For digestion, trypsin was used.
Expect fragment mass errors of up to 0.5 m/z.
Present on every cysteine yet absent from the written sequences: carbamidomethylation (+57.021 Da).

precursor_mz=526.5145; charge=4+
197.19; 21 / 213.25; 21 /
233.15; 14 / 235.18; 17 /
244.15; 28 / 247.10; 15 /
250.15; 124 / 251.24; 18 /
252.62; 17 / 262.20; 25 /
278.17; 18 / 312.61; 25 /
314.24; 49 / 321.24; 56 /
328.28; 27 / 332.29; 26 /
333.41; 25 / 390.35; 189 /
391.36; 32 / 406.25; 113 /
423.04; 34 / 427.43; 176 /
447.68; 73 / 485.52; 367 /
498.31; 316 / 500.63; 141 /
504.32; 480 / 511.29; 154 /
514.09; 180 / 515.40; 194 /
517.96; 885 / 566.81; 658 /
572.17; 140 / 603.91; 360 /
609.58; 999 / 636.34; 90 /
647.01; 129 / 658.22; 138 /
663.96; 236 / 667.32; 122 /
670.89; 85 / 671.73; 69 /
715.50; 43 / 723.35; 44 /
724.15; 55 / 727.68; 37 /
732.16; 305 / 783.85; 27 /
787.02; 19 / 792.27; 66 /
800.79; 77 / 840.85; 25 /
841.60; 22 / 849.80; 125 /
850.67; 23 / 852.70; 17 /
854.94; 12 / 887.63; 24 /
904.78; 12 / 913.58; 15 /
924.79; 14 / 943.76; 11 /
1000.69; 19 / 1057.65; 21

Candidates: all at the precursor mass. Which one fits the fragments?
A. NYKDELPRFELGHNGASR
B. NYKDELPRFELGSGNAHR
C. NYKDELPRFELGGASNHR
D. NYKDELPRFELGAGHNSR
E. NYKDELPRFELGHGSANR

It's A: NYKDELPRFELGHNGASR. b and y ion matches: 24 for A, 18 for B, 19 for C, 18 for D and 20 for E.

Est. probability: 0.99
Assigned peaks:
y16+++ 609.58
y15+++ 566.81
y5+ 504.32
y13+++ 485.52
b12++ 732.16
y17+++ 663.96
y4+ 390.35
b14+++ 572.17
b10++ 647.01
y15++ 849.80
a2+ 250.15
b3+ 406.25
y12++ 670.89
b13++ 800.79
y6++ 321.24
y13++ 727.68
y4+ 13C 391.36
y2-H2O+ 244.15
y2+ 262.20